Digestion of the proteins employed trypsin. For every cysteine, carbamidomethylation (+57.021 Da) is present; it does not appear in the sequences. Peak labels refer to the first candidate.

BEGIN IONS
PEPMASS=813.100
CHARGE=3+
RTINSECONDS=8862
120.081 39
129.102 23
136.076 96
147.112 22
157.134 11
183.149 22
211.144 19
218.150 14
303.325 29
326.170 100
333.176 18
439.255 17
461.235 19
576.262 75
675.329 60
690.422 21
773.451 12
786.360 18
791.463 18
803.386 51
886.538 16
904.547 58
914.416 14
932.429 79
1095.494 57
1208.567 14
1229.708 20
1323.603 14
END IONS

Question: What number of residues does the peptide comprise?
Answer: 21 residues.

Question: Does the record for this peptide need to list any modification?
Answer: No, none.

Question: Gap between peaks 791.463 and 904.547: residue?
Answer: Between the peaks lies a gap of 113.084, matching leucine or isoleucine (L/I), for which the residue mass is 113.084.

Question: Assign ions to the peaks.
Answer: 147.112 is y1, 218.150 is y2, 333.176 is y3, 461.235 is y4, 576.262 is y5, 675.329 is y6, 803.386 is y7, 932.429 is y8, 1095.494 is y9, 1208.567 is y10, 1323.603 is y11, 690.422 is b6, 791.463 is b7, 904.547 is b8, 1229.708 is b11, 129.102 is y1-H2O, 786.360 is y7-NH3, 914.416 is y8-H2O, 773.451 is b7-H2O, 886.538 is b8-H2O, 183.149 is internal LP-CO, 211.144 is internal LP, 326.170 is internal PLD, 439.255 is internal LPLD, 120.081 is F immonium, 136.076 is Y immonium

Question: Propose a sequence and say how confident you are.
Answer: TKIFSITLPLDLYEQVDQDAK
How sure: 0.99

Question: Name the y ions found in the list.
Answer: y1, y2, y3, y4, y5, y6, y7, y8, y9, y10 and y11.

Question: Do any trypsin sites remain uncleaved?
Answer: 1 (after K2).

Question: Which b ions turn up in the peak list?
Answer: b6, b7, b8 and b11.

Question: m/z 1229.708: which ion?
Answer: Ion: b11. m/z: 1229.708. Corresponds to the first 11 residues (TKIFSITLPLD), charge 1+.